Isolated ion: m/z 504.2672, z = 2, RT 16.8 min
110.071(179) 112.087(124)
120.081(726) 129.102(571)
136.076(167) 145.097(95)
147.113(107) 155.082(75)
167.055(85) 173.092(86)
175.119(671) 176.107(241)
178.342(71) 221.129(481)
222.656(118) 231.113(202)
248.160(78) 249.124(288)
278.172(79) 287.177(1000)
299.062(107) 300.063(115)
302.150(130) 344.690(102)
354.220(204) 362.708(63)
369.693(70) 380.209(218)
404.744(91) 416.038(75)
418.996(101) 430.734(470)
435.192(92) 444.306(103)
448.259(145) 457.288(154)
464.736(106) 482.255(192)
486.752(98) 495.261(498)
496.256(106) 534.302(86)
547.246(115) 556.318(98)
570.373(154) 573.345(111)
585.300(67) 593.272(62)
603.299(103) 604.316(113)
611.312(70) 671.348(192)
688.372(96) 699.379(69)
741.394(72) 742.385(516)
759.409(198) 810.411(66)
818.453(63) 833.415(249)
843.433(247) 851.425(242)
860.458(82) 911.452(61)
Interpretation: FTADELRR
Estimated probability: 99%
PTMs: none; Precursor error: +0.3 ppm; Bonds covered: 6 of 7; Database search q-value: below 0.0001; Order not fixed by the main ion series: L6-R7
What each peak is: 112.087 = imm R-NH3, 120.081 = imm F, 145.097 = internal TA-CO, 155.082 = internal TA-H2O, 173.092 = internal TA, 175.119 = y1, 221.129 = a2, 231.113 = b2-H2O, 249.124 = b2, 278.172 = y4-H2O++, 287.177 = y4++, 302.150 = b3-H2O, 344.690 = y5++, 380.209 = y6++, 430.734 = y7++, 435.192 = b4, 444.306 = y3, 495.261 = precursor-H2O++, 556.318 = y4-NH3, 573.345 = y4, 671.348 = y5-NH3, 688.372 = y5, 741.394 = y6-H2O, 742.385 = y6-NH3, 759.409 = y6, 833.415 = b7, 843.433 = y7-NH3, 860.458 = y7

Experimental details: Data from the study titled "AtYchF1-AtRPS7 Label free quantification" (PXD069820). The origin of the sample is Arabidopsis thaliana. Enzyme: trypsin. The instrument was Orbitrap Fusion Lumos, and the fragmentation method was HCD.